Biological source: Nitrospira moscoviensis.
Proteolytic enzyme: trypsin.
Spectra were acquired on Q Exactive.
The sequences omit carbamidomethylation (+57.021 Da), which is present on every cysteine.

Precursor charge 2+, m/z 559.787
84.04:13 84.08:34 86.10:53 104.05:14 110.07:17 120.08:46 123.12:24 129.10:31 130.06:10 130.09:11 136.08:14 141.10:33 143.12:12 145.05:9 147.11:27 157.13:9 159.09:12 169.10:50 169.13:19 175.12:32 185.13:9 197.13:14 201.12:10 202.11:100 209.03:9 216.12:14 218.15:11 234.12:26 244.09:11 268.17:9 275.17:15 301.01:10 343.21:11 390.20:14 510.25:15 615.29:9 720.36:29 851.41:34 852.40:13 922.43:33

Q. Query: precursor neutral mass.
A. 1117.559 Da, which is the difference m/z − 1.00728 multiplied by 2.

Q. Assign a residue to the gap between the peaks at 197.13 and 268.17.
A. That is a gap of 71.04, so it matches alanine (A) (residue mass 71.04).

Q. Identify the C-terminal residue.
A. That is arginine (R).

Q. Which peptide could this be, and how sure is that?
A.
- VPAMTEMLAR: 99%

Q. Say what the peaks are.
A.
84.04	Imm-E-H2O
86.10	Imm-L/I
104.05	Imm-M
169.13	a2
175.12	y1
197.13	b2
268.17	b3
510.25	y9++
720.36	y6
851.41	y7
922.43	y8

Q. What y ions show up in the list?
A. y1, y6, y7, y8 and y9.

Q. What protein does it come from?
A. HD-GYP domain-containing protein (NITMOv2_1853, A0A0K2GBE7), residues 587 to 596.